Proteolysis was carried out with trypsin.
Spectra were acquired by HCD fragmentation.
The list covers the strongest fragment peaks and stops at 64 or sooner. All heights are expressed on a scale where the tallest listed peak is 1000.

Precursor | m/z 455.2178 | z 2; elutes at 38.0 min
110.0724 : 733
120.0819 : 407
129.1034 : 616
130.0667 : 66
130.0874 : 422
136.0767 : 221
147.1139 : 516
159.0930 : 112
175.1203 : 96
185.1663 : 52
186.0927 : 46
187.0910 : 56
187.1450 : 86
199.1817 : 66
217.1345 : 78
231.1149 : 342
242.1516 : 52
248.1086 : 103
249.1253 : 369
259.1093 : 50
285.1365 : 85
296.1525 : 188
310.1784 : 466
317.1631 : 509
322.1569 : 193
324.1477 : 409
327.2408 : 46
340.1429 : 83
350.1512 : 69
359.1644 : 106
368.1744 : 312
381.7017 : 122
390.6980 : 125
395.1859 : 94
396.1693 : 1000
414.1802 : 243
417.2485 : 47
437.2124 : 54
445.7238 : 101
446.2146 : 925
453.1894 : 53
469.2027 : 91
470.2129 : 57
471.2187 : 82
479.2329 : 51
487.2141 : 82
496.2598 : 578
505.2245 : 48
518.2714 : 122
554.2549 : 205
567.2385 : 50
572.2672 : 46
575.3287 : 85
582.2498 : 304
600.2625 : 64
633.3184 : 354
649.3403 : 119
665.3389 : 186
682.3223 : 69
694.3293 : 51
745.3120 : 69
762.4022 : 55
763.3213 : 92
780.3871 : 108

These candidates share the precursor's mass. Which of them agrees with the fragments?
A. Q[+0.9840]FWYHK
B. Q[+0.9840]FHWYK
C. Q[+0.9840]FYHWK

Candidate B: Q[+0.9840]FHWYK.

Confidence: very strong, 99%
Identified fragments: 396.17 [b3-H2O], 446.21 [precursor-H2O++], 110.07 [Imm-H], 129.10 [y1-H2O], 496.26 [y3], 147.11 [y1], 317.16 [y4++], 310.18 [y2], 130.09 [y1-NH3], 324.15 [int(HW)], 120.08 [Imm-F], 249.13 [a2], 633.32 [y4], 582.25 [b4-H2O], 414.18 [b3], 136.08 [Imm-Y], 322.16 [int(WY-CO)], 296.15 [int(HW-CO)], 390.70 [y5++], 159.09 [Imm-W], 780.39 [y5], 763.32 [b5], 285.14 [int(FH)], 487.21 [int(HWY)], 471.22 [int(FHW)], 350.15 [int(WY)], 745.31 [b5-H2O], 600.26 [b4], 479.23 [y3-NH3], 259.11 [b2-H2O], 572.27 [a4]